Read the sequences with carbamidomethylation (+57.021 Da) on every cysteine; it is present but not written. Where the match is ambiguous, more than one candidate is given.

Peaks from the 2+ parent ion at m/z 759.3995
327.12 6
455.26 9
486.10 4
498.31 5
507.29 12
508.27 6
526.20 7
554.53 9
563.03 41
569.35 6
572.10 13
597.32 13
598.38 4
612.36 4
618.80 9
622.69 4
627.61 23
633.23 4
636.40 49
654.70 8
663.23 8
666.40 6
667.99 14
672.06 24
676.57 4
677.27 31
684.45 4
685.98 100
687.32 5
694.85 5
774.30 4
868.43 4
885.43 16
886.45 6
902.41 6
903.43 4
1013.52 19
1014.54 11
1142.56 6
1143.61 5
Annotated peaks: y5+ 633.23; b3+ +GRL 327.12; b4+ +K 455.26; b5+ +A 526.20; b6+ +A 597.32; b7+ +S 684.45; b9+ +SN 885.43; b10+ +K 1013.52; b10++ 507.29; b11+ +E 1142.56; b11++ 572.10; b12++ +E 636.40; b13++ +V 685.98; b7-H2O+ 666.40; b9-NH3+ 868.43; a5+ 498.31; a6+ 569.35; b6+ iso1 598.38; b9+ iso1 886.45; b10+ iso1 1014.54; b11+ iso1 1143.61
Suggested sequence: GRLKAASSNKEEVE - 99%
Chemical formula: C62H108N20O24 | Explained intensity: 59% | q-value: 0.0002 | Neutral mass: 1516.784 Da | Residues whose order the peaks leave open: G1-L3, S8-N9

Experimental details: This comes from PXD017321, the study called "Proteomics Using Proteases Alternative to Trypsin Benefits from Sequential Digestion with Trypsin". The origin of the sample is Schizosaccharomyces pombe OY26. Fragmentation was carried out by CID, with LTQ Orbitrap Elite as the instrument. The fragment scans are low resolution (about ±0.5 m/z).